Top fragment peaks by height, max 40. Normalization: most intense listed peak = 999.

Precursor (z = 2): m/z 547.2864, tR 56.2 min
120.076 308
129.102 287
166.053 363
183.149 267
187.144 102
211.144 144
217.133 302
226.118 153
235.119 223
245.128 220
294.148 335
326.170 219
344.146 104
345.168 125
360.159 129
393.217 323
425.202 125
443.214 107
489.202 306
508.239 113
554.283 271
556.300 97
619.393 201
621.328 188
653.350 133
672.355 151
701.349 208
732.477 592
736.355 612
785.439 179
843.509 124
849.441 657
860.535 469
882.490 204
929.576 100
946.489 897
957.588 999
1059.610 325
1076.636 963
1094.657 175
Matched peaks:
* 166.053 = y1
* 217.133 = a2
* 245.128 = b2
* 294.148 = y2
* 326.170 = internal-PLD
* 344.146 = internal-DLD
* 393.217 = y3
* 443.214 = internal-DLDV
* 508.239 = y4
* 554.283 = internal-PLDLD
* 621.328 = y5
* 653.350 = internal-PLDLDV
* 672.355 = y6-CH4SO
* 701.349 = b6
* 736.355 = y6
* 785.439 = y7-CH4SO
* 849.441 = y7
* 882.490 = y8-CH4SO
* 946.489 = y8
Proposed peptides:
1. FPLDLDVKM[Oxidation] (0.99)
PTMs: oxidation on M9
Calculated monoisotopic mass: 1092.5525 Da
Mass error: +5.2 ppm
Intensity explained: 47%
Bond coverage: 8 of 8
Residues the ladder does not order: none
Likely also present: HPQIIIRAF/2 at m/z 547.83, with b2 235.119, y5 619.393, y6 732.477, y7 860.535, y8 957.588

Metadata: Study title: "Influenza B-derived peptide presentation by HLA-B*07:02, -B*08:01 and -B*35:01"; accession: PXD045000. The sample material stems from Homo sapiens. Conditions of this sample: strain: C1R.B*35:01; material: B-lymphoblastoid cells; genotype: transfected with HLA-B*35:01; treatment: uninfected; extract: HLA class I peptides immunopurified with W6/32 antibody; fraction: pool 4. The peptides went into the measurement without being digested by a protease. The peptides were measured on Q Exactive.